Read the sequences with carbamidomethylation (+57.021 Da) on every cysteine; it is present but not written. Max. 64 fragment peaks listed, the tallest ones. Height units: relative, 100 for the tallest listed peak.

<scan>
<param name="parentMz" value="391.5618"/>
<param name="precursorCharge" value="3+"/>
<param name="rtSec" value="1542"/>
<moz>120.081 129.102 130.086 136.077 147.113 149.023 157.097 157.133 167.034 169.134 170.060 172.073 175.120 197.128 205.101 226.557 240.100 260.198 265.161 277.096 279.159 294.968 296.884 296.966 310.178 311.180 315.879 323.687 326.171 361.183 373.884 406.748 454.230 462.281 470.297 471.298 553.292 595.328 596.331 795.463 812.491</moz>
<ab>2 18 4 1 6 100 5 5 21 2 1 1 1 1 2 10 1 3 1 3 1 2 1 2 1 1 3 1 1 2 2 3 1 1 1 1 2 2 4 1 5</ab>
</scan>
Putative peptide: TMKPVEQVLK
Assignment confidence: probable, 90%
PTMs: none; Calculated monoisotopic mass: 1171.6635 Da; Precursor mass error: +0.1 ppm; Matched intensity: 19%; Backbone bonds with an ion: 4 of 9; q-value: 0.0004; Residues whose order the peaks leave open: T1-K3, P4-V5, E6-V8
Annotated peaks:
mz,ion
147.11,y1+ +K
260.20,y2+ +L
812.49,y7+
406.75,y7++
279.16,b5++
129.10,y1-H2O+
130.09,y1-NH3+
470.30,y4-NH3+
795.46,y7-NH3+
462.28,y8-NH3++
205.10,a2+

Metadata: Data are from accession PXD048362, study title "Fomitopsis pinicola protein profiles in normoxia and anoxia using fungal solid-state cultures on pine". Sample species: Fomitopsis pinicola. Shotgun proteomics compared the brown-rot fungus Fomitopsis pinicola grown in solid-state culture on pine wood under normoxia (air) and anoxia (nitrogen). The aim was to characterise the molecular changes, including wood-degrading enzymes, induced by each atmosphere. Enzyme: trypsin. Analysis was carried out on Orbitrap Exploris 480.